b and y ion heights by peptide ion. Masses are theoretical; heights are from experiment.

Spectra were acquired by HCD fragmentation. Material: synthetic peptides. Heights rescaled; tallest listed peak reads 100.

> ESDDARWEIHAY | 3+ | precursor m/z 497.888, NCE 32
182.081 60 y1
217.082 4 b2
253.118 40 y2
390.177 72 y3
487.746 32 y7 2+
503.261 28 y4
523.264 100 y8 2+
580.778 73 y9 2+
620.273 6 b10 2+
632.304 15 y5
638.291 90 y10 2+
681.807 34 y11 2+
818.383 15 y6
860.353 23 b7
1102.480 7 b9

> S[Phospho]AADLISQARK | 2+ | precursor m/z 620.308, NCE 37
147.113 13 y1
239.043 9 b2
303.214 4 y2
310.080 9 b3
351.716 4 y6 2+
374.251 5 y3
425.107 7 b4
465.772 3 y8 2+
501.291 8 y9 2+
502.310 12 y4
589.342 100 y5
702.426 73 y6
815.510 38 y7
930.537 59 y8
1001.574 11 y9

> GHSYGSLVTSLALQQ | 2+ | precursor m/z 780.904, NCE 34
147.076 100 y1
195.088 26 b2
275.135 66 y2
282.120 21 b3
351.664 4 b7 2+
388.219 19 y3
401.198 31 b8 2+
445.183 7 b4
451.722 15 b9 2+
459.256 6 y4
495.238 4 b10 2+
502.204 10 b5
551.780 4 b11 2+
587.299 6 b12 2+
589.237 15 b6
702.321 59 b7
801.389 57 b8
902.437 18 b9
989.469 25 b10
1102.553 19 b11
1173.590 56 b12
1286.674 19 b13
1414.733 6 b14

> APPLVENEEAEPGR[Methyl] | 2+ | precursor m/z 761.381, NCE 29
169.097 31 b2
189.135 3 y1
266.150 13 b3
343.209 29 y3
379.234 13 b4
472.251 4 y4
478.302 23 b5
543.289 8 y5
607.345 7 b6
672.331 12 y6
677.336 24 y12 2+
725.862 100 y13 2+
801.374 7 y7
850.430 3 b8
915.417 18 y8
979.473 3 b9
1044.459 50 y9
1143.528 36 y10
1179.553 4 b11
1256.612 5 y11
1353.664 97 y12

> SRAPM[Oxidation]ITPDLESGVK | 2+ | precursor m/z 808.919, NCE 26
147.113 71 y1
244.140 19 b2
246.181 17 y2
303.203 28 y3
315.178 13 b3
390.235 100 y4
549.784 14 b10 2+
559.266 13 b5
614.306 20 b11 2+
632.361 93 y6
651.834 42 y12 2+
672.350 28 b6
686.332 18 b13 2+
735.867 26 b14 2+
773.397 71 b7
844.441 62 y8
945.489 19 y9
985.477 98 b9
1098.561 21 b10
1227.604 68 b11
1302.661 13 y12
1314.636 19 b12
1371.657 26 b13
1373.698 13 y13
1470.726 58 b14

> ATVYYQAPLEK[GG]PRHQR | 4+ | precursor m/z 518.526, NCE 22
173.092 10 b2
272.160 1 b3
425.574 29 y9 3+
435.224 3 b4
449.253 1 y10 3+
491.939 1 y11 3+
532.789 4 y7 2+
546.294 9 y12 3+
589.331 6 y8 2+
590.309 3 b14 3+
598.287 3 b5
600.648 20 y13 3+
633.671 21 y14 3+
637.857 100 y9 2+
667.354 3 y15 3+
673.376 27 y10 2+
726.346 6 b6
737.405 18 y11 2+
797.383 2 b7
818.937 15 y12 2+
900.469 3 y13 2+

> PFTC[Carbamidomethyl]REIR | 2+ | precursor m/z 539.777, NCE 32
175.119 42 y1
245.128 13 b2
288.203 100 y2
346.176 2 b3
396.179 3 b6 2+
417.246 4 y3
417.716 5 y6 2+
452.721 3 b7 2+
491.250 7 y7 2+
662.308 7 b5
791.350 61 b6
834.425 5 y6
904.435 15 b7

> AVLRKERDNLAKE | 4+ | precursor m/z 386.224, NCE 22
148.060 4 y1
171.113 4 b2
420.234 2 y10 3+
457.928 100 y11 3+
490.951 33 y12 3+
598.349 2 b10 2+
633.867 3 b11 2+

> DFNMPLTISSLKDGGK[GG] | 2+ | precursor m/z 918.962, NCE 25
261.156 6 y1
263.103 9 b2
375.199 6 y3
377.146 70 b3
490.226 6 y4
508.186 17 b4
618.321 9 y5
665.372 34 y12 2+
718.323 4 b6
730.893 14 y13 2+
731.405 11 y6
787.914 9 y14 2+
818.437 10 y7
819.371 5 b7
861.448 8 y15 2+
905.469 50 y8
932.455 8 b8
1018.553 22 y9
1119.600 20 y10
1232.684 6 y11
1329.737 100 y12
1462.725 5 b13

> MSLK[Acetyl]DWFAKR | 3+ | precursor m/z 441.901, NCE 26
175.119 4 y1
219.080 6 b2
303.214 2 y2
354.203 8 y5 2+
374.251 9 y3
411.716 4 y6 2+
496.769 35 y7 2+
521.319 8 y4
553.311 38 y8 2+
596.827 100 y9 2+
617.296 2 b5
707.399 9 y5
822.426 16 y6
992.531 8 y7